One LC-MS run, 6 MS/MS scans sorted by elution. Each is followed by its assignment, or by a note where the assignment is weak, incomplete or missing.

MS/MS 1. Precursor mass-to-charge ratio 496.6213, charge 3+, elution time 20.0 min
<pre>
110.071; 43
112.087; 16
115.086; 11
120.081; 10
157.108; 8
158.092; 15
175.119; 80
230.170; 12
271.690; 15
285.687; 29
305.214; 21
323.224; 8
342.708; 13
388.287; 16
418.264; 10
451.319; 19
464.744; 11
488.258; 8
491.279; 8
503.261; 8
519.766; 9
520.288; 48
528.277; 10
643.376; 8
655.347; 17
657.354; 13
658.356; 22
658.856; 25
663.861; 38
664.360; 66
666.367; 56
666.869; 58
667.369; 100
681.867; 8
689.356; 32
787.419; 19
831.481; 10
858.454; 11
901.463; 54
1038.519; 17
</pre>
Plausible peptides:
1. (tmtpro)-KHNQRPTFR (confidence 80%)
Measured neutral mass: 1486.842 Da
Fragment annotation: y1 +R (175.119); y4 +PTF (520.288); y8++ (528.277); b2++ +(tmtpro)-KH (285.687); b3++ +N (342.708); y1-H2O (157.108); y1-NH3 (158.092); y4-NH3 (503.261); y6-NH3 (787.419); y7-NH3 (901.463); y8-NH3 (1038.519); y8-NH3++ (519.766); imm H (110.071); imm R-NH3 (112.087); imm F (120.081); tag ion (305.214)

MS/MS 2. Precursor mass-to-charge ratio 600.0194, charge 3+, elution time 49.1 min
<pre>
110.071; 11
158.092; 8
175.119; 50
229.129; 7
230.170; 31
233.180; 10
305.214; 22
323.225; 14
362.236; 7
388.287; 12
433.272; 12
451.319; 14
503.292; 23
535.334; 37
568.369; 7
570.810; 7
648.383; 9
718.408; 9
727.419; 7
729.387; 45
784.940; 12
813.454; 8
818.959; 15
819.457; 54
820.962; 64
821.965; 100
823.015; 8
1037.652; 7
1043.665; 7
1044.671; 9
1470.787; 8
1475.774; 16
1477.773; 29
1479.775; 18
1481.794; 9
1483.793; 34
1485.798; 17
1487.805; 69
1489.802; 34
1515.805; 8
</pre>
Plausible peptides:
1. (tmtpro)-GAFGK(tmtpro)PQ(deam)GTVAR (confidence 98%)
Modifications: a TMTpro tag on the N-terminus, a TMTpro tag on K5 and deamidation on Q7 | Monoisotopic mass: 1797.0394 Da | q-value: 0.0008 | Measured neutral mass: 1797.036 Da | Stretches of unproven order: F3-K5, P6-Q7, G8-T9, V10-A11
Fragment annotation: y1 +R (175.119); y5 (503.292); y7 +PQ(deam) (729.387); b1 +(tmtpro)-G (362.236); b2 +A (433.272); b5++ +FGK(tmtpro) (535.334); b7++ +PQ(deam) (648.383); b9++ +GT (727.419); y1-NH3 (158.092); y2-NH3 (229.129); b9-H2O++ (718.408); tag ion (305.214)

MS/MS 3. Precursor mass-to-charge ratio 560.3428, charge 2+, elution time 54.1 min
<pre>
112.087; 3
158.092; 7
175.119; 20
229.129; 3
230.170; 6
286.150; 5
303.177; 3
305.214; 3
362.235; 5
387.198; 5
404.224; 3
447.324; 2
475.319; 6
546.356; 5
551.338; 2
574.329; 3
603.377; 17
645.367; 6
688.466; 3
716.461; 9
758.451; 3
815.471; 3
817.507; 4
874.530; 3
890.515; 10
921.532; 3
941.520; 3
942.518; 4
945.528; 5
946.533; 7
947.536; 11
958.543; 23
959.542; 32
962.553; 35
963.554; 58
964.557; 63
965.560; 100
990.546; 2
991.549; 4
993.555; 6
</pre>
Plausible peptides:
1. (tmtpro)-GIAGITGAR (confidence 99%)
Modifications: a TMTpro tag on the N-terminus | Monoisotopic mass: 1118.6732 Da | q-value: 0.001 | Protein match: Collagen alpha-1(III) chain (COL3A1, P02461) | Residues: 948-956 | Measured neutral mass: 1118.671 Da | Stretches of unproven order: none
Fragment annotation: y1 +R (175.119); y3 +GA (303.177); y4 +T (404.224); y6 +GI (574.329); y7 +A (645.367); y8 +I (758.451); b1 +(tmtpro)-G (362.235); b2 +I (475.319); b3 +A (546.356); b4 +G (603.377); b5 +I (716.461); b6 +T (817.507); b7 +G (874.530); y1-NH3 (158.092); y2-NH3 (229.129); y3-NH3 (286.150); y4-NH3 (387.198); a2 (447.324); a5 (688.466); p-H2O++ (551.338); imm R-NH3 (112.087); tag ion (305.214)

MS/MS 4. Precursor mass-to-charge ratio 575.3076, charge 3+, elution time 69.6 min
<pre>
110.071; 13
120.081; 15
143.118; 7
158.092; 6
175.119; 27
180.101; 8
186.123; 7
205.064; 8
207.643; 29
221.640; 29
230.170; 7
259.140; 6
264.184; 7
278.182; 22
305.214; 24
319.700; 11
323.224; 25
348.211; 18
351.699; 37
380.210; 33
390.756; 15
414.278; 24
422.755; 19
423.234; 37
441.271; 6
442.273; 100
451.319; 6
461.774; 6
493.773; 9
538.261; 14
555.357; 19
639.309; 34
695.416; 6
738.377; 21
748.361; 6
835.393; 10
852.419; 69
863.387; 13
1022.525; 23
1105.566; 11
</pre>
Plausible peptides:
1. (tmtpro)-HLM(ox)GINVTDFTR (confidence 99%)
Modifications: a TMTpro tag on the N-terminus and oxidation on M3 | Monoisotopic mass: 1722.9048 Da | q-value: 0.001 | Protein match: Myosin-11 (MYH11, P35749) | Residues: 383-394 | Measured neutral mass: 1722.901 Da | Stretches of unproven order: F10-T11
Fragment annotation: y1 +R (175.119); y3 +FT (423.234); y4 +D (538.261); y5 +T (639.309); y6 +V (738.377); y7 +N (852.419); y9 +GI (1022.525); b1 +(tmtpro)-H (442.273); b1++ (221.640); b2 +L (555.357); b2++ (278.182); b3++ +M(ox) (351.699); b4++ +G (380.210); b6++ +IN (493.773); y1-NH3 (158.092); y2-NH3 (259.140); y7-NH3 (835.393); y10-CH4SO (1105.566); b4-CH4SO (695.416); a1 (414.278); internal M(ox)G (205.064); imm H (110.071); imm F (120.081); tag ion (305.214)

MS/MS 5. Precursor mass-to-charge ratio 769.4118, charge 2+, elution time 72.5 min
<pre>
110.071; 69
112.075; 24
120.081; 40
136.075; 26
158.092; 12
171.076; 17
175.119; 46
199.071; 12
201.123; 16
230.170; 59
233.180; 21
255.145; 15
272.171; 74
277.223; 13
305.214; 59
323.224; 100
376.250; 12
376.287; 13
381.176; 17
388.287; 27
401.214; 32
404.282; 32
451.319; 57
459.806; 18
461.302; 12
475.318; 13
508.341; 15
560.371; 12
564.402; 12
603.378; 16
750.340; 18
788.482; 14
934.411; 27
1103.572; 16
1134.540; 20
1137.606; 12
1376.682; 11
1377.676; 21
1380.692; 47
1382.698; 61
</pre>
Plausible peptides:
1. (tmtpro)-VGVVQ(deam)FSDEPR (confidence 98%)
Modifications: a TMTpro tag on the N-terminus and deamidation on Q5 | Monoisotopic mass: 1536.8109 Da | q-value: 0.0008 | Protein match: Collagen alpha-3(VI) chain (COL6A3, P12111) | Residues: 281-291 | Measured neutral mass: 1536.809 Da | Stretches of unproven order: V4-Q5, F6-D8
Fragment annotation: y1 +R (175.119); y2 +P (272.171); y3 +E (401.214); y6 +FSD (750.340); y10 (1134.540); b1 +(tmtpro)-V (404.282); b2 +G (461.302); b3 +V (560.371); b5 +VQ(deam) (788.482); b8 +FSD (1137.606); y1-NH3 (158.092); y2-NH3 (255.145); a1 (376.287); imm F (120.081); tag ion (305.214)

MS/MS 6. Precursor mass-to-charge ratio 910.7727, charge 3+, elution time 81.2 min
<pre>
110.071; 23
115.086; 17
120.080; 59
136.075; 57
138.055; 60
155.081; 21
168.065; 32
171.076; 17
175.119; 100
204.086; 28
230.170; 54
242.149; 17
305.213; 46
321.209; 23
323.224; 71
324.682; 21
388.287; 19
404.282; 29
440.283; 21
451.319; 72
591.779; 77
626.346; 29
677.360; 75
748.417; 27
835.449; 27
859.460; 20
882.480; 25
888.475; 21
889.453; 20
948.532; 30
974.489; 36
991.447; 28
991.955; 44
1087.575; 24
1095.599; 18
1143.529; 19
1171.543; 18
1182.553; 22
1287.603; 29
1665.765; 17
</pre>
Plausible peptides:
1. (tmtpro)-VTQDSLFYSSN(deam)EFEEYPGRR as its M+1 isotope (confidence 75%)
Measured neutral mass: 2729.296 Da (M+1 peak)
Fragment annotation: y1 +R (175.119); y5++ (324.682); y9 (1182.553); y9++ (591.779); y16++ (991.447); b1 +(tmtpro)-V (404.282); b4 +TQD (748.417); b5 +S (835.449); b6 +L (948.532); b7 +F (1095.599); imm F (120.080); imm Y (136.075); tag ion (305.213); y16++ 13C (991.955)

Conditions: This one is from Homo sapiens. The peptides result from digestion with trypsin. Note that the data were acquired on Orbitrap Exploris 480 with HCD fragmentation.